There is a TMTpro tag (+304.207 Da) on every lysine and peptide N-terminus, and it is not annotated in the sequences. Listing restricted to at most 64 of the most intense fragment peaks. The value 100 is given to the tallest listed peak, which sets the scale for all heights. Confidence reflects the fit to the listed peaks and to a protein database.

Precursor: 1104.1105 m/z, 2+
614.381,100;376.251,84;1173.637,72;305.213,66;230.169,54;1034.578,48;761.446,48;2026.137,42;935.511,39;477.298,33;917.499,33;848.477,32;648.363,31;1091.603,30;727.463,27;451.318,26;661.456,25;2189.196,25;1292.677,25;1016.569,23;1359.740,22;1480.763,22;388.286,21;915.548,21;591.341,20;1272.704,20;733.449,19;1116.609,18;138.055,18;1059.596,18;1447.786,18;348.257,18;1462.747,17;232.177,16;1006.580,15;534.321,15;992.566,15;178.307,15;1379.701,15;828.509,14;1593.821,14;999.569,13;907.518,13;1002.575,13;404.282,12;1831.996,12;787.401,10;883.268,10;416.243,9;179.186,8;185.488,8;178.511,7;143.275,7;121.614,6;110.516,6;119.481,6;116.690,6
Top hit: ATGGGLSSVGGGSSTIKY (prob. 99%)
Chemical formula: C83[13C]14H161N21[15N]4O32
Matched intensity: 75%
Cleavages seen: 17 of 17
Organism: Homo sapiens
Peptide ends: one end was not made by the enzyme
Peak assignments: {"305.213": "intact tag", "348.257": "a1", "376.251": "b1", "477.298": "b2", "534.321": "b3", "591.341": "b4", "614.381": "y2", "648.363": "b5", "727.463": "y3", "733.449": "a6", "761.446": "b6", "828.509": "y4", "848.477": "b7", "907.518": "a8", "915.548": "y5", "917.499": "b8-H2O", "935.511": "b8", "1002.575": "y6", "1006.580": "a9", "1016.569": "b9-H2O", "1034.578": "b9", "1059.596": "y7", "1091.603": "b10", "1116.609": "y8", "1173.637": "y9", "1272.704": "y10", "1292.677": "b13", "1359.740": "y11", "1379.701": "b14", "1462.747": "b15-H2O", "1480.763": "b15", "1593.821": "b16", "1831.996": "y17", "2026.137": "b17"}

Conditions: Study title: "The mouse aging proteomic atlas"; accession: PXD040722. The sample was taken from Mus musculus. Sample conditions: strain: C57BL/6J; genotype: wild type; mixed in run: ages 6, 15, 24 and 30 months. The digest was prepared with trypsin. Acquired on Orbitrap Fusion Lumos.